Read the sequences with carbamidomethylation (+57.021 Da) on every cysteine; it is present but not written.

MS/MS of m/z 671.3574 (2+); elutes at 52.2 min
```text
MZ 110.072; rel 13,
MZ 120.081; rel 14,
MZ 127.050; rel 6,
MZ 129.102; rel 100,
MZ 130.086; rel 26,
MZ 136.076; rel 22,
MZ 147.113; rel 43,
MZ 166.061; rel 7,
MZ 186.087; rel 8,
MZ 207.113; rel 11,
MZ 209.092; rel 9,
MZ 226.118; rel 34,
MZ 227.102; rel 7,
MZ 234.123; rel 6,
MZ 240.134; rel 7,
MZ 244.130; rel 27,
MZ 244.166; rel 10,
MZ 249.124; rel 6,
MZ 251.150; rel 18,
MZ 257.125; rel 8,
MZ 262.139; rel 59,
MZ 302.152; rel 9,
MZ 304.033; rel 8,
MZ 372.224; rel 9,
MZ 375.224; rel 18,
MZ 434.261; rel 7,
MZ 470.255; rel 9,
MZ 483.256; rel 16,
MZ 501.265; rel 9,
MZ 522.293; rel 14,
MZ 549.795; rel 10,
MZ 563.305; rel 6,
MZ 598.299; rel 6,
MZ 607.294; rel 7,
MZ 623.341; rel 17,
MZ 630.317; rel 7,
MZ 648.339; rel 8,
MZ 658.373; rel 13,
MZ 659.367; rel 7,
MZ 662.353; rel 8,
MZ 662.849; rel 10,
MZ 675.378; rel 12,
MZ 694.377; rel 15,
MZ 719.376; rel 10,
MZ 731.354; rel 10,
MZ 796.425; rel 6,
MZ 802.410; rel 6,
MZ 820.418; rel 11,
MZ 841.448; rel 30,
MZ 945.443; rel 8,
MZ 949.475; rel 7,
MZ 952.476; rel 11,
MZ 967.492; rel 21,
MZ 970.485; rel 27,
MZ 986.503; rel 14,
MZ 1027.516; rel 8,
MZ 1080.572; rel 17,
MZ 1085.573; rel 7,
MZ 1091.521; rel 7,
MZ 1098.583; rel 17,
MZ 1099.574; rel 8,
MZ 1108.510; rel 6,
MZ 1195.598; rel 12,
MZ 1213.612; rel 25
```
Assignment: KDKEFATFIDK 0.99
Modifications: none
Molecular formula: C62H96N14O19
Monoisotopic mass: 1340.6976 Da
Explained intensity: 70%
Backbone bonds with an ion: 10 of 10
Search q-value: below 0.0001
Taxon: Helicobacter cinaedi
Measured neutral mass: 1340.700 Da
Fragment annotation: 120.081 imm. F, 129.102 y1-H2O, 130.086 y1-NH3, 147.113 y1, 226.118 b2-H2O, 227.102 b2-NH3, 244.130 b2, 249.124 int. TF, 262.139 y2, 372.224 b3, 375.224 y3, 483.256 b4-H2O, 501.265 b4, 522.293 y4, 549.795 y9++, 598.299 b10++, 623.341 y5, 630.317 b5-H2O, 648.339 b5, 662.353 precursor-H2O++, 662.849 precursor-NH3++, 694.377 y6, 719.376 b6, 802.410 b7-H2O, 820.418 b7, 841.448 y7, 949.475 b8-H2O, 952.476 y8-H2O, 967.492 b8, 970.485 y8, 1080.572 b9, 1098.583 y9, 1195.598 b10, 1213.612 y10

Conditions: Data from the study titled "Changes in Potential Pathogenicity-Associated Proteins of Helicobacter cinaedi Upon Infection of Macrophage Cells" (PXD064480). Sample: Helicobacter cinaedi CCUG 18818 = ATCC BAA-847. Recorded for this sample: strain: ATCC BAA-847. Peptides were produced with trypsin as the protease. Instrument | Q Exactive HF.